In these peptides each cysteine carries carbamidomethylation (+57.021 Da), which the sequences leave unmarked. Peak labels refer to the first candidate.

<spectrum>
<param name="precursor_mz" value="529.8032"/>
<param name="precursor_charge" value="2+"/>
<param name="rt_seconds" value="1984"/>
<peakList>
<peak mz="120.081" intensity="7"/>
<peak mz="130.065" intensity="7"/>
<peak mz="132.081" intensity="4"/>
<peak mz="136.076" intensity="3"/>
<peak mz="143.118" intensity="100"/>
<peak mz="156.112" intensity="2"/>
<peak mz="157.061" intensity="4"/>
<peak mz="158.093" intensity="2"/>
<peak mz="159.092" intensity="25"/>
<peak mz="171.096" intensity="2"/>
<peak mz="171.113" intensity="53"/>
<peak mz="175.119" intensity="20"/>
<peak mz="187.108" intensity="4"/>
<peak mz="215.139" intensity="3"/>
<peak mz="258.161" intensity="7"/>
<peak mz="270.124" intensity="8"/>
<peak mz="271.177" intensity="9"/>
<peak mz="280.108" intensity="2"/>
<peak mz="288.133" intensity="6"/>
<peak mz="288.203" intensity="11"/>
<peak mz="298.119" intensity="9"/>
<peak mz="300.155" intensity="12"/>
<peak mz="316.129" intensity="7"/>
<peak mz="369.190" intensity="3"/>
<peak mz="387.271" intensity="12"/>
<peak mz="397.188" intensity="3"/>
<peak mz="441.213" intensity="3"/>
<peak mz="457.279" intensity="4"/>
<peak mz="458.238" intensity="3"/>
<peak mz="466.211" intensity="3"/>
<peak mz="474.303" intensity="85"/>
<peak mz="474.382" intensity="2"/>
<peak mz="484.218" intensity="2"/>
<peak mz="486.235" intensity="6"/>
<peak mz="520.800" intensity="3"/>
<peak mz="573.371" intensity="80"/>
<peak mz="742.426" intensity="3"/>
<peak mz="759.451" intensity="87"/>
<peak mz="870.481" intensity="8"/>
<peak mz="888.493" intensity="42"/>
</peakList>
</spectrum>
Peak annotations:
m/z 474.303: y4
m/z 573.371: y5
m/z 759.451: y6
m/z 888.493: y7
m/z 171.113: b2
m/z 300.155: b3
m/z 486.235: b4
m/z 457.279: y4-17
m/z 742.426: y6-17
m/z 870.481: y7-18
m/z 143.118: a2
m/z 458.238: a4
m/z 520.800: parent-18^2
m/z 271.177: internal-R(cit)I
m/z 288.133: internal-EW-28
m/z 298.119: internal-EW-18
m/z 316.129: internal-EW
m/z 159.092: imm W
Proposed peptides:
1) GLEWVGR(cit)IK: 30%
2) anything else: 70%

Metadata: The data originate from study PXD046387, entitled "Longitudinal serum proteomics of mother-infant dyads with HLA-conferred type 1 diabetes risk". The sample was prepared from Homo sapiens. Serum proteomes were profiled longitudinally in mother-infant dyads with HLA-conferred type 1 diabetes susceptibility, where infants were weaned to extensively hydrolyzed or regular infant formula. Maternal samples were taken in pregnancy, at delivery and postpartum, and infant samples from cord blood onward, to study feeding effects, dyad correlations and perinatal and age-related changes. Recorded for this sample: material: cord blood serum; clinical group: HLA-conferred type 1 diabetes risk; time: birth. The protease here was trypsin. The instrument in this experiment was Q Exactive HF; ions were fragmented by HCD.